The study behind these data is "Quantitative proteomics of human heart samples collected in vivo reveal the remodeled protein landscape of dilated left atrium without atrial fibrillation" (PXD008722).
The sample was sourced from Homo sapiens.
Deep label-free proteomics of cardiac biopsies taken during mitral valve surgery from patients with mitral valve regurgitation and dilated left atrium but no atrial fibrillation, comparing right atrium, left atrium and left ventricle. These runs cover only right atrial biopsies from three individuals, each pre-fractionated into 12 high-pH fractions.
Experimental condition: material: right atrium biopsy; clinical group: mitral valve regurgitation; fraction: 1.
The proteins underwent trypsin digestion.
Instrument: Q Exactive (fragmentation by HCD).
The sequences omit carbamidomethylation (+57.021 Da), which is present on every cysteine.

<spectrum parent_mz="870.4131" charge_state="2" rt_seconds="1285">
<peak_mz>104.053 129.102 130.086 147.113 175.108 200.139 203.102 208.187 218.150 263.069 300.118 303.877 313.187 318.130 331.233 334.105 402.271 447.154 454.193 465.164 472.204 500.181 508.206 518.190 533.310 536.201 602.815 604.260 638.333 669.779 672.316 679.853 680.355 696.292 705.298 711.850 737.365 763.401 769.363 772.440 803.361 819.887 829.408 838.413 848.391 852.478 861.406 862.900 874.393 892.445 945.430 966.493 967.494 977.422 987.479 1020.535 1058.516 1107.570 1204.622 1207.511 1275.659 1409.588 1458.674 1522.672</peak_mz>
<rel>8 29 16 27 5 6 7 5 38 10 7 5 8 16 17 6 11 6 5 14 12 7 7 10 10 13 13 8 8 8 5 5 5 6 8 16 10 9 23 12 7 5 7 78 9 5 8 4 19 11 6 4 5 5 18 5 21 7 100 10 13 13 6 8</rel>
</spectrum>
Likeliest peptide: TTDM(+15.99)APSKETEMALAK (0.99)
Formula: C71H122N18O28S2
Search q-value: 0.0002
From protein: Microtubule-associated protein 4 (MAP4, P27816)
Residues: 247-262
Neutral mass: 1738.812 Da
Residues whose order the peaks leave open: T10-E11
Peaks accounted for:
- immonium M, 104.053
- y1-H2O, 129.102
- y1-NH3, 130.086
- y1, 147.113
- a2, 175.108
- y2-H2O, 200.139
- b2, 203.102
- y2, 218.150
- DM(+15.99) internal, 263.069
- b3-H2O, 300.118
- PSK internal, 313.187
- b3, 318.130
- y3, 331.233
- DM(+15.99)A internal, 334.105
- y4, 402.271
- b4-H2O, 447.154
- b4, 465.164
- b5-CH4SO, 472.204
- a5, 508.206
- b5-H2O, 518.190
- y5, 533.310
- b5, 536.201
- y11^2, 602.815
- b11^2, 604.260
- y12^2, 638.333
- b12^2, 669.779
- PSKETE internal, 672.316
- y13-CH4SO^2, 679.853
- y13-CH4SO^2+i, 680.355
- b13-H2O^2, 696.292
- b13^2, 705.298
- y13^2, 711.850
- y14-CH4SO^2, 737.365
- y7, 763.401
- y14^2, 769.363
- y15^2, 819.887
- precursor-CH4SO^2, 838.413
- precursor-H2O^2, 861.406
- y8, 892.445
- b9, 977.422
- y9, 1020.535
- y10, 1107.570
- y11, 1204.622
- b11, 1207.511
- y12, 1275.659
- b13, 1409.588
- b14-CH4SO, 1458.674
- b14, 1522.672